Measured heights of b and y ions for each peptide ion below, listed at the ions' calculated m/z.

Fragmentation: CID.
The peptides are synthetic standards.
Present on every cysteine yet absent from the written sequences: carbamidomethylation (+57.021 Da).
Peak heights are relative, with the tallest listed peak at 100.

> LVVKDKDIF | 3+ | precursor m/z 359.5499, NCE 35
432.745(100) (y7(2+))
482.279(37) (y8(2+))
213.160(19) (b2)
522.292(13) (y4)
166.086(8) (y1)
342.226(6) (b6(2+))
456.282(6) (b8(2+))
279.170(3) (y2)
319.163(3) (y5(2+))
399.740(3) (b7(2+))
637.319(3) (y5)
383.211(2) (y6(2+))

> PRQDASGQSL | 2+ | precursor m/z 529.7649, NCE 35
464.218(100) (b9(2+))
840.396(54) (b8)
420.702(43) (b8(2+))
219.134(29) (y2)
568.284(28) (b5)
497.247(27) (b4)
404.214(22) (y4)
655.316(16) (b6)
491.246(11) (y5)
712.337(11) (b7)
254.161(9) (b2)
347.193(4) (y3)
382.220(4) (b3)
562.283(4) (y6)
805.369(4) (y8)
356.672(2) (b7(2+))
677.310(2) (y7)
481.239(1) (y9(2+))

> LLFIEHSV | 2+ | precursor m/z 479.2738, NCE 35
731.372(100) (y6)
227.175(38) (b2)
471.220(19) (y4)
584.304(18) (y5)
366.190(13) (y6(2+))
374.244(13) (b3)
420.734(13) (b7(2+))
422.732(4) (y7(2+))
840.461(4) (b7)
342.177(3) (y3)
844.456(3) (y7)
487.328(2) (b4)
616.370(2) (b5)
753.429(2) (b6)
205.118(1) (y2)

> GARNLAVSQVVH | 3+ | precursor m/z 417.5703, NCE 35
569.304(100) (y5)
292.169(65) (b6(2+))
334.690(62) (y6(2+))
668.373(55) (y6)
583.331(52) (b6)
341.703(48) (b7(2+))
285.167(41) (b3)
512.294(36) (b5)
385.219(24) (b8(2+))
482.272(20) (y4)
399.210(19) (b4)
682.399(18) (b7)
354.214(17) (y3)
449.249(13) (b9(2+))
255.145(11) (y2)
498.783(11) (b10(2+))
561.823(11) (y10(2+))
483.772(6) (y9(2+))
548.317(6) (b11(2+))
370.208(5) (y7(2+))
129.066(4) (b2)
256.651(4) (b5(2+))
156.077(3) (y1)
200.109(3) (b4(2+))
241.640(3) (y4(2+))
739.410(1) (y7)

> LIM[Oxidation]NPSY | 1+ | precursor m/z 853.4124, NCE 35
627.244(100) (y5)
488.254(76) (b4)
480.209(49) (y4)
672.339(45) (b6)
366.166(39) (y3)
374.211(21) (b3)
585.307(11) (b5)
269.113(4) (y2)
740.328(3) (y6)

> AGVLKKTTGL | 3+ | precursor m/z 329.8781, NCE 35
458.795(100) (y9(2+))
430.284(54) (y8(2+))
380.750(22) (y7(2+))
428.766(12) (b9(2+))
129.066(7) (b2)
324.208(6) (y6(2+))
132.102(4) (y1)
228.134(3) (b3)
519.314(2) (y5)

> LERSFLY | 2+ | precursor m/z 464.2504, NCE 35
182.081(100) (y1)
746.420(92) (b6)
295.165(34) (y2)
373.713(24) (b6(2+))
633.336(19) (b5)
442.234(7) (y3)

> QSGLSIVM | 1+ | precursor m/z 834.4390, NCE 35
685.388(100) (b7)
586.320(80) (b6)
562.327(41) (y5)
473.235(15) (b5)
386.203(13) (b4)
619.348(7) (y6)
449.243(4) (y4)
249.127(1) (y2)
362.211(1) (y3)

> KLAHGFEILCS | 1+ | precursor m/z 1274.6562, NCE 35
1009.583(100) (b9)
1169.614(90) (b10)
896.499(67) (b8)
962.440(36) (y8)
783.415(23) (b7)
1033.477(20) (y9)
768.360(19) (y6)
1146.561(15) (y10)
654.372(8) (b6)
450.282(7) (b4)
507.304(4) (b5)
825.381(3) (y7)

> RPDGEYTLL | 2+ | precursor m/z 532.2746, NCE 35
466.727(100) (b8(2+))
819.363(43) (b7)
932.447(42) (b8)
410.185(16) (b7(2+))
509.297(10) (y4)
245.186(9) (y2)
718.315(6) (b6)
346.234(4) (y3)
369.188(3) (b3)
426.210(3) (b4)
555.252(3) (b5)
254.161(1) (b2)

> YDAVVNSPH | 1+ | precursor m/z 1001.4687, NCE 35
662.314(100) (b6)
723.378(16) (y7)
749.346(9) (b7)
454.204(7) (y4)
553.273(6) (y5)
846.399(5) (b8)
340.162(3) (y3)
449.203(3) (b4)
548.271(2) (b5)
652.341(1) (y6)